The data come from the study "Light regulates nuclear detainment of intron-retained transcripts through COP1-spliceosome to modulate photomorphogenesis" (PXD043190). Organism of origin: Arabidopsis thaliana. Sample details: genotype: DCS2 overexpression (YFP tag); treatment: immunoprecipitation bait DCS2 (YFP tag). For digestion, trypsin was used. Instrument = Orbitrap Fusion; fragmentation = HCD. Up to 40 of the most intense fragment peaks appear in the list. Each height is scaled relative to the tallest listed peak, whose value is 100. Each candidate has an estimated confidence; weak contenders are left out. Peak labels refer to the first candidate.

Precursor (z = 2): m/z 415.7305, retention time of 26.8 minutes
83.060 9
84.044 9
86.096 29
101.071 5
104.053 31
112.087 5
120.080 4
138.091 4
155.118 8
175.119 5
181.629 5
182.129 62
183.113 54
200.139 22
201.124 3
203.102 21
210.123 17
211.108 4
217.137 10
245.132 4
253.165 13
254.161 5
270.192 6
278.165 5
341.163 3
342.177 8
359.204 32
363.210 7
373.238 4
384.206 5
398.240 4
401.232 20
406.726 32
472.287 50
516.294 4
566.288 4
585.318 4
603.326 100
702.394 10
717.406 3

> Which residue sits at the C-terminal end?
S, that is, serine.

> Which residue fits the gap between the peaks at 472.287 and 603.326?
The match is methionine (M): gap 131.039, residue mass 131.040.

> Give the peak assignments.
203.102 = y2 +PS; 359.204 = y3 +R; 472.287 = y4 +I; 603.326 = y5 +M; 702.394 = y6 +V; 363.210 = b6(2+); 342.177 = y3-NH3; 585.318 = y5-H2O; 210.123 = b2-H2O; 211.108 = b2-NH3; 341.163 = b3-H2O; 101.071 = a1; 200.139 = a2; 406.726 = parent-H2O(2+); 217.137 = int MI-CO; 245.132 = int MI; 254.161 = int RP; 270.192 = int IR; 401.232 = int MIR; 84.044 = imm Q-NH3; 86.096 = imm L/I; 104.053 = imm M; 112.087 = imm R-NH3

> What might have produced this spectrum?
QVMIRPS
Certainty: 99%

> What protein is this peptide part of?
Small ribosomal subunit protein uS8z/uS8w (RPS15AA, P42798), residues 24 to 30; it is shared, with other genes numbering 6.

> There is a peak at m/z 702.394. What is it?
For m/z 702.394, the assignment is y6: the last 6 residues (VMIRPS), charge 1+.

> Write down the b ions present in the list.
b6.

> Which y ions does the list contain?
y2, y3, y4, y5 and y6.